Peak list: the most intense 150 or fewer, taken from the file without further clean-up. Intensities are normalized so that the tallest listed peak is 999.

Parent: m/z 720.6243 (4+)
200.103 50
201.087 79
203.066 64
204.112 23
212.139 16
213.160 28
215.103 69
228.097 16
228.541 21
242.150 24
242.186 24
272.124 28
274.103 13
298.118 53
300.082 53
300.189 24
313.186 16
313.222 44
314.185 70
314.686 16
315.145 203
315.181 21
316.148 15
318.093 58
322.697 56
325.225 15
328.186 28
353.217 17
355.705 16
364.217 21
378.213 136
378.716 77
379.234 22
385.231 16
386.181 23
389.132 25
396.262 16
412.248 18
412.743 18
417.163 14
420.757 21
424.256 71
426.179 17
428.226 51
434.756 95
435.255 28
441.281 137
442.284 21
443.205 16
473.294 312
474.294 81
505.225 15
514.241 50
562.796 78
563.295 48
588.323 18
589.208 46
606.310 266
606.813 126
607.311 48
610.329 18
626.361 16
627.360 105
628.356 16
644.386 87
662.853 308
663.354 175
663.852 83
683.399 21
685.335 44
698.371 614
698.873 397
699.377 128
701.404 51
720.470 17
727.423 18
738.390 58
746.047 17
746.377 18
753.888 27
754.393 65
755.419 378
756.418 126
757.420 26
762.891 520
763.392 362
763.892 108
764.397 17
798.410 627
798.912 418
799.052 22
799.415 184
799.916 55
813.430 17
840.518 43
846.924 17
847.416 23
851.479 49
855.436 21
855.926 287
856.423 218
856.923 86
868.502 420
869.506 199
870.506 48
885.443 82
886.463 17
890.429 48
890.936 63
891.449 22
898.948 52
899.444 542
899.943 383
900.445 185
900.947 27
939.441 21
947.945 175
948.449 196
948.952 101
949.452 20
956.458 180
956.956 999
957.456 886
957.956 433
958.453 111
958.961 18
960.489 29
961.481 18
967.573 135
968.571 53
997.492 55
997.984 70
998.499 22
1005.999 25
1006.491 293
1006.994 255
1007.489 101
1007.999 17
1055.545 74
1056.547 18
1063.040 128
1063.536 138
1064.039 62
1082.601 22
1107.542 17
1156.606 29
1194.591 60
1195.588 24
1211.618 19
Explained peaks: y4 = 473.294, y5 +D = 588.323, y6 +L = 701.404, y9^2 +FFE = 562.796, y10 +S = 1211.618, y10^2 = 606.310, y11^2 +L = 662.853, y12^2 +A = 698.371, y13^2 +E = 762.891, y14^2 +A = 798.410, y15^2 +N[+0.9840] = 855.926, y16^2 +S = 899.444, y17^2 +D = 956.956, y18^2 +V = 1006.491, y19^2 +L = 1063.040, b2 +KI = 242.186, b3 +A = 313.222, b4 +Q = 441.281, b5 +W = 627.360, b5^2 = 314.185, b6 +Q = 755.419, b6^2 = 378.213, b7 +L = 868.502, b7^2 = 434.756, b8 +V = 967.573, b9 +D = 1082.601, y3-NH3 = 385.231, y6-H2O = 683.399, y8-NH3 = 960.489, y10-NH3 = 1194.591, y13-H2O^2 = 753.888, y15-H2O^2 = 846.924, y15-NH3^2 = 847.416, y16-H2O^2 = 890.429, y16-NH3^2 = 890.936, y17-H2O^2 = 947.945, y18-H2O^2 = 997.492, b4-NH3 = 424.256, b4-H2O^2 = 212.139, b5-NH3 = 610.329, b6-NH3 = 738.390, b7-NH3 = 851.479, a6 = 727.423, int AQ = 200.103, int AE = 201.087, int DS = 203.066, int LV = 213.160, int VD = 215.103, int QL = 242.150, int AEA = 272.124, int SN[+0.9840]A = 274.103, int DSN[+0.9840]-H2O = 300.082, int IAQ = 313.186, int QW = 315.145, int DSN[+0.9840] = 318.093, int LVD = 328.186, int AQW = 386.181, int DSN[+0.9840]A = 389.132, int VDSN[+0.9840] = 417.163, int WQL = 428.226, int QWQ = 443.205, int AQWQ = 514.241, b5^2+i = 314.686, int QW+i = 316.148, b6^2+i = 378.716, b7^2+i = 435.255, b4+i = 442.284, y4+i = 474.294, y9^2+i = 563.295, y10^2+i = 606.813, y10^2+2i = 607.311, y11^2+i = 663.354, y11^2+2i = 663.852, y12^2+i = 698.873, y12^2+2i = 699.377, b6+i = 756.418, b6+2i = 757.420, y13^2+i = 763.392, y13^2+2i = 763.892, y13^2+3i = 764.397, y14^2+i = 798.912, y14^2+2i = 799.415, y14^2+3i = 799.916, y15^2+i = 856.423, y15^2+2i = 856.923, b7+i = 869.506, b7+2i = 870.506, y16^2+i = 899.943, y16^2+2i = 900.445, y16^2+3i = 900.947, y17-H2O^2+i = 948.449, y17-H2O^2+2i = 948.952, y17-H2O^2+3i = 949.452, y17^2+i = 957.456, y17^2+2i = 957.956, y17^2+3i = 958.453, b8+i = 968.571, y18^2+i = 1006.994, y18^2+2i = 1007.489, y18^2+3i = 1007.999, y19^2+i = 1063.536, y19^2+2i = 1064.039, y10-NH3+i = 1195.588
Top candidate: KIAQWQLVDSN[+0.9840]AEALSFFELDAARR 0.98
Chemical formula: C129H199N35O40; Theoretical neutral mass: 2878.4614 Da; Precursor error: +2.3 ppm; Share of listed intensity explained: 91%; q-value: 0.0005; Protein match: Soluble lytic murein transglycosylase SdpA (sdpA, A0A0H3C7P1); Position in protein: 88-112; Residues the ladder does not order: K1-I2, F17-E19, A22-R25

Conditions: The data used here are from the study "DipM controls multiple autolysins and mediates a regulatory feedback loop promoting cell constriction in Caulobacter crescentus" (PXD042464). Sample source (organism): Caulobacter vibrioides. Sample conditions: strain: NA1000 derivative; material: cells; extract: anti-FLAG co-immunoprecipitation after formaldehyde crosslinking. The digesting enzyme was trypsin. Setup: Q Exactive Plus, HCD.